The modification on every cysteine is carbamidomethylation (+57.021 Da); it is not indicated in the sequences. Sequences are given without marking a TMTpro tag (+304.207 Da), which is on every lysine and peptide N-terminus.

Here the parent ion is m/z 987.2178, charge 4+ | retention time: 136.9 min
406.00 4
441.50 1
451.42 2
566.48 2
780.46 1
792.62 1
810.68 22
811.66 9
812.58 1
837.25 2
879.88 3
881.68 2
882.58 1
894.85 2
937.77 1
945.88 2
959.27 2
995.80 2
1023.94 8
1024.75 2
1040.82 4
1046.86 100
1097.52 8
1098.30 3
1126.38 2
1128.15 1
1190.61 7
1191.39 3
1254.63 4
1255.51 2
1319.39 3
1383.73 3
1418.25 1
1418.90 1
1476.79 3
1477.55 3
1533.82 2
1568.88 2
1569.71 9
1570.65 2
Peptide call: MTSAFIDHFGFNDEEFGEQEESVNAPFDK [highly likely]
PTMs: only the fixed ones
Chemical formula: C164[13C]14H255N37[15N]4O58S
Error: +2.1 ppm
Protein's organism: Homo sapiens
Stretches of unproven order: M1-E14, F16-N24, P26-F27
What each peak is:
451.42,y1
566.48,y2
810.68,y4
406.00,y4++
881.68,y5
959.27,b14++
1023.94,b15++
811.66,y4 13C
882.58,y5 13C

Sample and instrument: The sample comes from Homo sapiens. Sample details: strain: Ramos; material: cells. Protease for the digest: trypsin. MS2 fragmentation method: CID. Fragment tolerance: 0.5 m/z.